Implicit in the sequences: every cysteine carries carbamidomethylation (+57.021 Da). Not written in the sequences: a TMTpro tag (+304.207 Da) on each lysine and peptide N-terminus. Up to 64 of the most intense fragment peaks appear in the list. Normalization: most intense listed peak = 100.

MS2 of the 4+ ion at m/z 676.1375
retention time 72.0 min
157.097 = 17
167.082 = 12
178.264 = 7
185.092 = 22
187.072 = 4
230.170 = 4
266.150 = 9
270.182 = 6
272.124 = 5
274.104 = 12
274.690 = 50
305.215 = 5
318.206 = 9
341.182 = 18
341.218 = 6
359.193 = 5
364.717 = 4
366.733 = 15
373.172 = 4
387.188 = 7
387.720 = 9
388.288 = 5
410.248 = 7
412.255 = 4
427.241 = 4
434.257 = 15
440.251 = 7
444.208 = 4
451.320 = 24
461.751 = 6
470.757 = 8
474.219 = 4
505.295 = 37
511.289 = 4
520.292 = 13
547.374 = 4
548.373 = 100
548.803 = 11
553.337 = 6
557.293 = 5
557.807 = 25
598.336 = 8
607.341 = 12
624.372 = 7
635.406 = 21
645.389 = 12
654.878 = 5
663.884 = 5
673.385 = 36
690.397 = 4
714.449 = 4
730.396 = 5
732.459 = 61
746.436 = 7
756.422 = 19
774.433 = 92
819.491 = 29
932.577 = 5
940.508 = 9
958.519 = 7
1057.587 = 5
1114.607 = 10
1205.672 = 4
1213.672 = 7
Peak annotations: internal-VG = 157.097, internal-PS-H2O = 167.082, internal-PS = 185.092, internal-GE = 187.072, internal-GVI = 270.182, internal-SPS = 272.124, internal-SGE = 274.104, y2++ = 274.690, intact tag = 305.215, y3++ = 318.206, internal-APAT = 341.182, internal-GVIA = 341.218, y4++ = 366.733, internal-VSGE = 373.172, internal-SGEI = 387.188, y5++ = 410.248, b1 = 434.257, internal-PSVGV = 440.251, y1 = 451.320, b2 = 505.295, y2 = 548.373, internal-PSVGVI = 553.337, y3 = 635.406, a4 = 645.389, b4 = 673.385, y4-H2O = 714.449, y4 = 732.459, a5 = 746.436, b5-H2O = 756.422, b5 = 774.433, y5 = 819.491, y6 = 932.577, b7-H2O = 940.508, b7 = 958.519, b8 = 1057.587, b9 = 1114.607, y9 = 1205.672, b10 = 1213.672
Proposed peptide: EAPATPSVGVIAVSGEISPSPK
Confidence: very strong
Alternatives: -
Chemical formula: C108[13C]14H203N25[15N]4O38; Monoisotopic mass: 2700.5195 Da; Mass error: +0.5 ppm; Intensity explained: 80%; Precursor neutral mass: 2700.521 Da; Order taken from the database: P3-A4, P6-S7, I11-V13, S14-E16

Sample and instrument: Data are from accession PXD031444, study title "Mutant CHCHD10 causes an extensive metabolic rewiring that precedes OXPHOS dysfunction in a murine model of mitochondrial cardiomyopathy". This sample is of Mus musculus origin. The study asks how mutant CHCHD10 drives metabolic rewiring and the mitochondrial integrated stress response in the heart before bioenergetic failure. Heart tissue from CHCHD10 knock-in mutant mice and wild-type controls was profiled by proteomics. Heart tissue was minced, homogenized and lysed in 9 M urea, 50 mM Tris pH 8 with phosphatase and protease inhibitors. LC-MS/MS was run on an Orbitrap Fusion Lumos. Experimental condition: material: heart. Digestion was done with trypsin. Spectra from Orbitrap Fusion Lumos, fragmentation method HCD.